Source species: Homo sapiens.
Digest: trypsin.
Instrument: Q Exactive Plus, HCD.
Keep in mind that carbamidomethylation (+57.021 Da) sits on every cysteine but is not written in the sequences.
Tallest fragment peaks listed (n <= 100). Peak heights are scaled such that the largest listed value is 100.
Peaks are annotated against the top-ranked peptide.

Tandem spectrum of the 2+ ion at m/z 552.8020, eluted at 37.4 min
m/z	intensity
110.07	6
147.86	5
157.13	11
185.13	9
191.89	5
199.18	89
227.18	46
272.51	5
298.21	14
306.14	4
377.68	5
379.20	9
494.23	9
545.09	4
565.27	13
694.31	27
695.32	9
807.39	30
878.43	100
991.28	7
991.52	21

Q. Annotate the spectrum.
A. y3 = 379.20 | y4 = 494.23 | y5 = 565.27 | y6 = 694.31 | y7 = 807.39 | y8 = 878.43 | y9 = 991.52 | b2 = 227.18 | b3 = 298.21 | a2 = 199.18 | LA-28 internal = 157.13 | LA internal = 185.13

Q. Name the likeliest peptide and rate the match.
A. ILALEADMTK
Reliability: firm

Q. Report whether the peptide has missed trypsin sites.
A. Missed sites: 0.

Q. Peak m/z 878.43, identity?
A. m/z 878.43: y8, the last 8 residues (ALEADMTK), charge 1+.